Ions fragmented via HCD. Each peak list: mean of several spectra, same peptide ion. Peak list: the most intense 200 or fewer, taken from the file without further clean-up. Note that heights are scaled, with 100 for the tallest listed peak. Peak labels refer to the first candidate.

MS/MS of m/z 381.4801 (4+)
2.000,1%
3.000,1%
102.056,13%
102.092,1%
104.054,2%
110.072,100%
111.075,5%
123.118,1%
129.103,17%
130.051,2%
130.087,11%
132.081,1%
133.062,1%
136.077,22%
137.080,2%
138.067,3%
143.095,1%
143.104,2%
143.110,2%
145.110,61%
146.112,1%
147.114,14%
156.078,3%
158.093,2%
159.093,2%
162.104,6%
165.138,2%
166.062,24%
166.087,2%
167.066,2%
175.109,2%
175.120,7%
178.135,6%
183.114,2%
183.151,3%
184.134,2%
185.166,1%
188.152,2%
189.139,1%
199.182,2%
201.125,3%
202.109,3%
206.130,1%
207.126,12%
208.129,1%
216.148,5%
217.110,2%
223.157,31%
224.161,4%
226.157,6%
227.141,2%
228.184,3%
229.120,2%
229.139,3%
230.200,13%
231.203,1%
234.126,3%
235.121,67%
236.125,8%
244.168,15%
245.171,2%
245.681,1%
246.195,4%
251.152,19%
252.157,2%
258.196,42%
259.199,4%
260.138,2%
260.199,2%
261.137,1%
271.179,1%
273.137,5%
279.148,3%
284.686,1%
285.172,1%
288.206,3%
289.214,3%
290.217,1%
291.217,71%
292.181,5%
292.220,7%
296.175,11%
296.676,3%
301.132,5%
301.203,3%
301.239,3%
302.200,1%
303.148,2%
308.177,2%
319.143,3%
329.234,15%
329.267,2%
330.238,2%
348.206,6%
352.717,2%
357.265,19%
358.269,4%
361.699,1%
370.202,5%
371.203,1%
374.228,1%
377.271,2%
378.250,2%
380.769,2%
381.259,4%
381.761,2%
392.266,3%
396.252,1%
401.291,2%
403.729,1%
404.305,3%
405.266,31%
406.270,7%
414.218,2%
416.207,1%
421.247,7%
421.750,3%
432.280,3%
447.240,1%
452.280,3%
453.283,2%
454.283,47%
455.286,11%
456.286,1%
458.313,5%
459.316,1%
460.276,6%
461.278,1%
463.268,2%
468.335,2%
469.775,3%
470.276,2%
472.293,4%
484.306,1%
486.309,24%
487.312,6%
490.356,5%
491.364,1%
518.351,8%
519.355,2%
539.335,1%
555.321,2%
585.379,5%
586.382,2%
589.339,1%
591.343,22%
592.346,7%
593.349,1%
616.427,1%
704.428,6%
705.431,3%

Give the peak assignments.
291.217 -> y1+, 454.283 -> y2+, 591.343 -> y3+, 296.175 -> y3++, 704.428 -> y4+, 352.717 -> y4++, 421.247 -> y5++, 469.775 -> y6++, 258.196 -> b1+, 357.265 -> b2+, 486.309 -> b3+, 585.379 -> b4+, 230.200 -> a1+, 329.267 -> a2+, 458.313 -> a3+, 201.125 -> int(VE-CO), 207.126 -> int(PH-CO), 223.157 -> int(HI-CO), 229.120 -> int(VE), 235.121 -> int(PH), 251.152 -> int(HI), 273.137 -> int(HY-CO), 301.132 -> int(HY), 348.206 -> int(PHI), 414.218 -> int(IHY), 102.056 -> immonium E, 110.072 -> immonium H, 136.077 -> immonium Y, 145.110 -> intact tag, 111.075 -> immonium H M+1, 137.080 -> immonium Y M+1, 146.112 -> intact tag M+1, 208.129 -> int(PH-CO) M+1, 224.161 -> int(HI-CO) M+1, 231.203 -> a1+ M+1, 236.125 -> int(PH) M+1, 252.157 -> int(HI) M+1, 259.199 -> b1+ M+1, 292.220 -> y1+ M+1, 296.676 -> y3++ M+1, 358.269 -> b2+ M+1, 421.750 -> y5++ M+1, 455.286 -> y2+ M+1, 456.286 -> y2+ M+2, 459.316 -> a3+ M+1, 470.276 -> y6++ M+1, 487.312 -> b3+ M+1, 586.382 -> b4+ M+1, 592.346 -> y3+ M+1, 593.349 -> y3+ M+2, 705.431 -> y4+ M+1

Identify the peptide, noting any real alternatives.
[+144.1021]-IVEVPHIHYK[+144.1021] (99%)

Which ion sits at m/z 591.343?
m/z 591.343: y3+, the last 3 residues (HYK), charge 1+.

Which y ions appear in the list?
y1, y2, y3, y4, y5 and y6.